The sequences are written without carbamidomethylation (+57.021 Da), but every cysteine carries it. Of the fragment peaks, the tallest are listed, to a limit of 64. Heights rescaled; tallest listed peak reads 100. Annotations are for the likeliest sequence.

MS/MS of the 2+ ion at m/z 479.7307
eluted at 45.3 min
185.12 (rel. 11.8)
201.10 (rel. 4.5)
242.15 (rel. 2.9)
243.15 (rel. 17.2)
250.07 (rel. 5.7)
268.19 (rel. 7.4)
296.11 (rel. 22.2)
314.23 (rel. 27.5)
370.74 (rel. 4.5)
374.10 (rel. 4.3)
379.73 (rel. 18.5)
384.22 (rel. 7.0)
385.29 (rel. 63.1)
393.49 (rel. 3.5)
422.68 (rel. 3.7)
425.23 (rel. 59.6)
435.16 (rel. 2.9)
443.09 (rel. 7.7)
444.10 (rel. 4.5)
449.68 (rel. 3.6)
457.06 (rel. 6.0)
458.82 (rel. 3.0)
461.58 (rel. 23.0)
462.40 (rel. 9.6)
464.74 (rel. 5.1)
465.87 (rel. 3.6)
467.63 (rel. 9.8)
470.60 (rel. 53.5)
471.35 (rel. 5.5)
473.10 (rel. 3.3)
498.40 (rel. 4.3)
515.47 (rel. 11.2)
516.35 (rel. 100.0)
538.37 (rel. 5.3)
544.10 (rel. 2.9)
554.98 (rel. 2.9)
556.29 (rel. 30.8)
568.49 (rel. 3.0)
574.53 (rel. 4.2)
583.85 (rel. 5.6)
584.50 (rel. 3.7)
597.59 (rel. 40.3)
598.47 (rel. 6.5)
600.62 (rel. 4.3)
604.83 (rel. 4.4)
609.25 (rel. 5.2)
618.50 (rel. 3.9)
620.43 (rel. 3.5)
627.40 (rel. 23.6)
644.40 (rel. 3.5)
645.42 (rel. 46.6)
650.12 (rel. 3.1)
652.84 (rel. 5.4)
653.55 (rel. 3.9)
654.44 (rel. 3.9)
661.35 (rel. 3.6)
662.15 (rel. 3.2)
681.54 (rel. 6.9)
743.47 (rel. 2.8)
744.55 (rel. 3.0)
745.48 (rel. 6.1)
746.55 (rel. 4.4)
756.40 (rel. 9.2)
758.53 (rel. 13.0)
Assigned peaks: y1 at 185.12 | b2 at 201.10 | b3-18 or y2-18 at 296.11 | y2 or b3 at 314.23 | y6^2 at 379.73 | y3 at 385.29 | b4-18 at 425.23 | precursor-18^2 at 470.60 | y4-18 at 498.40 | y4 at 516.35 | b5-18 at 556.29 | b6-18 or y5-18 at 627.40 | y5 at 645.42 | b7-18 at 756.40 | y6 at 758.53
Peptide call: EALEMAER(+10)
P(correct): 0.99
Modifications: a heavy SILAC label on R8
Elemental formula: C32[13C]6H65N7[15N]4O15S
Calculated monoisotopic mass: 957.4465 Da
Explained intensity: 62%
Backbone bonds with an ion: 5 of 7
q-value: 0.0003
Protein: Translation initiation factor IF-3 (infC, A6QHL4)
Position in protein: 37-44
Taxon: Staphylococcus aureus
Measured neutral mass: 957.447 Da
Residues whose order the peaks leave open: E1-A2, A6-E7

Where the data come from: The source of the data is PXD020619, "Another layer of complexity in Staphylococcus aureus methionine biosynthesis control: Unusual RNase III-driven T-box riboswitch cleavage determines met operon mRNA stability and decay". Species: Staphylococcus aureus subsp. aureus str. Newman. The protein sample was treated with trypsin for digestion. The data were collected using CID fragmentation. Fragment m/z values are accurate only to about 0.5.